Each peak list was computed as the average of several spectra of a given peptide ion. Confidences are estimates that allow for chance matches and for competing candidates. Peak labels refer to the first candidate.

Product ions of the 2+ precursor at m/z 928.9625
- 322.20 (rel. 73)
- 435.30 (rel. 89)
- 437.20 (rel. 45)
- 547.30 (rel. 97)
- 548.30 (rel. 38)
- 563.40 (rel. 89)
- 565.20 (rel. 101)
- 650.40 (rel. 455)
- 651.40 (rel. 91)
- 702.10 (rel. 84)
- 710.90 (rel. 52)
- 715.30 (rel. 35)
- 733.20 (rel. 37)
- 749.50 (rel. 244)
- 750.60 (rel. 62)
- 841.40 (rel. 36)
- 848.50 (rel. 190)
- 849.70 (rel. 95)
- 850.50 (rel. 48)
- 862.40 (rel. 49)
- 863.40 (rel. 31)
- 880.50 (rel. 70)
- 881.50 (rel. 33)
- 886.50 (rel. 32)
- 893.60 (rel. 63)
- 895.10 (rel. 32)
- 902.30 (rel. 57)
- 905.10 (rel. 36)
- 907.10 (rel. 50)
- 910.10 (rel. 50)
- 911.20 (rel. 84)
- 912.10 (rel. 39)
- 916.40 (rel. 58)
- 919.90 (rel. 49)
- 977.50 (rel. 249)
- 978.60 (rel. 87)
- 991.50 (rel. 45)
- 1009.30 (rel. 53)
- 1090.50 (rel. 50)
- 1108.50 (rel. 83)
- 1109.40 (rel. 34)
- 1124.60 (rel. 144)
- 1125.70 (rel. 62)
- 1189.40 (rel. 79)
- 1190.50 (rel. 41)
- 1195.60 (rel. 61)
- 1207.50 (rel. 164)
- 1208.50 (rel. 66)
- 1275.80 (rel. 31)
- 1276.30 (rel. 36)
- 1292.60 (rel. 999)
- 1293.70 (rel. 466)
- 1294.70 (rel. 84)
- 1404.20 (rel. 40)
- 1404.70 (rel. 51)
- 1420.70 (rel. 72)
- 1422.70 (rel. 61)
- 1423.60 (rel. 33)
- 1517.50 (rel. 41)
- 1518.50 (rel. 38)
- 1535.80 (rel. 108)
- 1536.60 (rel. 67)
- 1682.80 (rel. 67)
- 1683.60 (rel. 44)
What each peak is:
| m/z | ion |
|---|---|
| 435.30 | y3 |
| 563.40 | y4 |
| 650.40 | y5 |
| 749.50 | y6 |
| 848.50 | y7 |
| 977.50 | y8 |
| 1124.60 | y9 |
| 1195.60 | y10 |
| 1292.60 | y11 |
| 1420.70 | y12 |
| 710.90 | y12^2 |
| 893.60 | y15^2 |
| 437.20 | b4 |
| 565.20 | b5 |
| 733.20 | b7 |
| 880.50 | b8 |
| 1009.30 | b9 |
| 1108.50 | b10 |
| 1207.50 | b11 |
| 1422.70 | b13 |
| 1682.80 | b15 |
| 702.10 | y12-H2O^2 |
| 547.30 | b5-H2O |
| 715.30 | b7-H2O |
| 862.40 | b8-H2O |
| 991.50 | b9-H2O |
| 1090.50 | b10-H2O |
| 1404.70 | b13-H2O |
| 1535.80 | y13 or b14 |
| 651.40 | y5 iso1 |
| 750.60 | y6 iso1 |
| 881.50 | b8 iso1 |
| 978.60 | y8 iso1 |
| 1109.40 | b10 iso1 |
| 1125.70 | y9 iso1 |
| 1208.50 | b11 iso1 |
| 1293.70 | y11 iso1 |
| 1423.60 | b13 iso1 |
Suggested sequence: ASYDQPAFEVVSQIFR (prob. 99%)
Modified residues: none | Chemical formula: C85H125N21O26 | Bonds covered: 12 of 15 | Protein match: FACT complex subunit pob3 (pob3, O94529) | Organism: Schizosaccharomyces pombe | Stretches of unproven order: S2-D4, I14-F15

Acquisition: organism=Schizosaccharomyces pombe. Fragment ions were generated by CID. Expect fragment mass errors of up to 0.5 m/z.